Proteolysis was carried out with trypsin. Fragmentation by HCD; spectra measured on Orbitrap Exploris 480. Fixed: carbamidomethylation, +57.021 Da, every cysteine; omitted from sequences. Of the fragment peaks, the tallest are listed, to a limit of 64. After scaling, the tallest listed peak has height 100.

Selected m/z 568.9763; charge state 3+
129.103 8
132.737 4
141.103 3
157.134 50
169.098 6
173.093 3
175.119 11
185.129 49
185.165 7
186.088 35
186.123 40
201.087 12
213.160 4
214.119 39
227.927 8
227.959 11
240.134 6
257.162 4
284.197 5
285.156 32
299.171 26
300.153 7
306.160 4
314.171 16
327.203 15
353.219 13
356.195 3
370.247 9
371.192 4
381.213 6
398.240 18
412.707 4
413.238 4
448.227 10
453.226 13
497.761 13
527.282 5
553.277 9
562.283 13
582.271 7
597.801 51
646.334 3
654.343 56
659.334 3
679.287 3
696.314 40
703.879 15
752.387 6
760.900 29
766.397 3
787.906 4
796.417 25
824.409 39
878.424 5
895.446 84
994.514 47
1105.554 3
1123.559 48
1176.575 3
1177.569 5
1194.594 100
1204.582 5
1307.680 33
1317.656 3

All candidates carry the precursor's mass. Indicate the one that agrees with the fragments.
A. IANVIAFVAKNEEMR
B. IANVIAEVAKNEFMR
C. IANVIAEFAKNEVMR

Choice B, IANVIAEVAKNEFMR.

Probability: 0.99
Peak identities: 175.119: y1, 306.160: y2, 453.226: y3, 582.271: y4, 696.314: y5, 824.409: y6, 412.707: y6++, 895.446: y7, 448.227: y7++, 994.514: y8, 497.761: y8++, 1123.559: y9, 562.283: y9++, 1194.594: y10, 597.801: y10++, 1307.680: y11, 654.343: y11++, 703.879: y12++, 760.900: y13++, 796.417: y14++, 185.129: b2, 299.171: b3, 398.240: b4, 679.287: y5-NH3, 878.424: y7-NH3, 1105.554: y9-H2O, 553.277: y9-H2O++, 1176.575: y10-H2O, 1177.569: y10-NH3, 752.387: y13-NH3++, 787.906: y14-NH3++, 381.213: b4-NH3, 157.134: a2, 370.247: a4, 173.093: int. AE-CO, 185.165: int. VI-CO, 186.088: int. AN, 186.123: int. NV-CO, 201.087: int. AE, 213.160: int. VI, 214.119: int. NV, 284.197: int. VIA, 285.156: int. ANV, 300.153: int. AEV, 314.171: int. IAE, 327.203: int. NVI, 371.192: int. AEVA, 413.238: int. VIAE